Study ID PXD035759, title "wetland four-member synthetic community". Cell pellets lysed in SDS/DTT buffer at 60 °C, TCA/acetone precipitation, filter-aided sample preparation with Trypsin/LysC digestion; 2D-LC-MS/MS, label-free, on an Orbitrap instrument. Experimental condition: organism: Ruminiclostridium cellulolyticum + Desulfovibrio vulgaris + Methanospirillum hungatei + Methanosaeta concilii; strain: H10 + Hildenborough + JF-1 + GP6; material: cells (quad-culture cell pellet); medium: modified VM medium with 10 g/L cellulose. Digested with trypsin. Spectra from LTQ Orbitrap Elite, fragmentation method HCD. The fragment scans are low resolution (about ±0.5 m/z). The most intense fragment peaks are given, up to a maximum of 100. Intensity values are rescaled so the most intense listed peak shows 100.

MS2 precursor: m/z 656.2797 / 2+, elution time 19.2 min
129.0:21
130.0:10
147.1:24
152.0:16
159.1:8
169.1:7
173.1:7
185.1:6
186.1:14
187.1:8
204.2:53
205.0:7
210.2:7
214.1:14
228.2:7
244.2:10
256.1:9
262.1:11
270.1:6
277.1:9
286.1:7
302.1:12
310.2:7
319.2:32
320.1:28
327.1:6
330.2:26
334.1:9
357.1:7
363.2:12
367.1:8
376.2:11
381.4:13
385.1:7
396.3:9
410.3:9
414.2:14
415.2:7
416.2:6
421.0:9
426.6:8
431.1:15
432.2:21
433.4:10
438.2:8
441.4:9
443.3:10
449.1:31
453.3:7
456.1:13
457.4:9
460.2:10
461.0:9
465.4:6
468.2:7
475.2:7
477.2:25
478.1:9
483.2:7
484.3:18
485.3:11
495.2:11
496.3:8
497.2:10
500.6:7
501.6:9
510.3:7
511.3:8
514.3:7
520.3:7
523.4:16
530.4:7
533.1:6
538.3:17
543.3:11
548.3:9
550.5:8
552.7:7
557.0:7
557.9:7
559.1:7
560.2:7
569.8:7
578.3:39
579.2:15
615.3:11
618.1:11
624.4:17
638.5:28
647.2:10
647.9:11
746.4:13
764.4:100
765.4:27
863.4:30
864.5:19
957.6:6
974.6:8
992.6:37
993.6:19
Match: DGM(ox)EVWTNTDK (confidence 99%)
Chemical formula: C54H82N14O22S; Monoisotopic mass: 1310.5449 Da; Mass error: -0.0 ppm; Bond coverage: 9 of 10; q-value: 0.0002; Measured neutral mass: 1310.545 Da
Assignments: 147.1 is y1, 262.1 is y2, 363.2 is y3, 477.2 is y4, 578.3 is y5, 764.4 is y6, 863.4 is y7, 992.6 is y8, 173.1 is b2, 320.1 is b3, 449.1 is b4, 548.3 is b5, 460.2 is y4-NH3, 560.2 is y5-H2O, 746.4 is y6-H2O, 302.1 is b3-H2O, 431.1 is b4-H2O, 647.2 is precursor-H2O++, 159.1 is W immonium, 478.1 is y4 M+1, 579.2 is y5 M+1, 765.4 is y6 M+1, 864.5 is y7 M+1, 993.6 is y8 M+1